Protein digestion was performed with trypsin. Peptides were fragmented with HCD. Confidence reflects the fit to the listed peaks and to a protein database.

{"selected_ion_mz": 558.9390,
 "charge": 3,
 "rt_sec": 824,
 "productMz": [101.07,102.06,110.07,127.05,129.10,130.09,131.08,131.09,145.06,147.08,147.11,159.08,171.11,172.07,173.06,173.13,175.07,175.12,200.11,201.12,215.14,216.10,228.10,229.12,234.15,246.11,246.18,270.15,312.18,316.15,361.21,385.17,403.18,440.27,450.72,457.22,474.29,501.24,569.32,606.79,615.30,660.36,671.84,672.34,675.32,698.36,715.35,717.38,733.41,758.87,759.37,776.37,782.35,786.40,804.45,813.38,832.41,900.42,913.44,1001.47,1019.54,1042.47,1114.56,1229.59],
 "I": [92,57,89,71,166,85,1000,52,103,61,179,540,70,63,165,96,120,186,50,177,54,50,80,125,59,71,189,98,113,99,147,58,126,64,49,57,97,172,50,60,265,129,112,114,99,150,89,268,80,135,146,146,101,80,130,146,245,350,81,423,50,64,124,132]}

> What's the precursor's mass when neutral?
1673.795 Da, the result of (m/z minus 1.00728) times 3.

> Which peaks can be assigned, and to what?
| m/z | ion |
|---|---|
| 102.06 | immonium E |
| 110.07 | immonium H |
| 131.08 | a2 |
| 147.08 | int SS-CO |
| 159.08 | b2 |
| 173.13 | int SL-CO |
| 175.07 | int SS |
| 175.12 | y1 |
| 201.12 | int SL |
| 215.14 | int LT |
| 228.10 | b3-H2O |
| 229.12 | int LD |
| 246.11 | b3 |
| 312.18 | y2 |
| 316.15 | int SLD |
| 403.18 | int SSLD |
| 440.27 | y3 |
| 450.72 | y7^2+ |
| 501.24 | y8^2+ |
| 569.32 | y4 |
| 615.30 | y10^2+ |
| 671.84 | y11^2+ |
| 672.34 | y11^2+ M+1 |
| 698.36 | y5 |
| 715.35 | y12^2+ |
| 758.87 | y13^2+ |
| 759.37 | y13^2+ M+1 |
| 813.38 | y6 |
| 900.42 | y7 |
| 1001.47 | y8 |
| 1114.56 | y9 |
| 1229.59 | y10 |

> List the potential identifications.
SASSLDLTSDEEKHR (secure)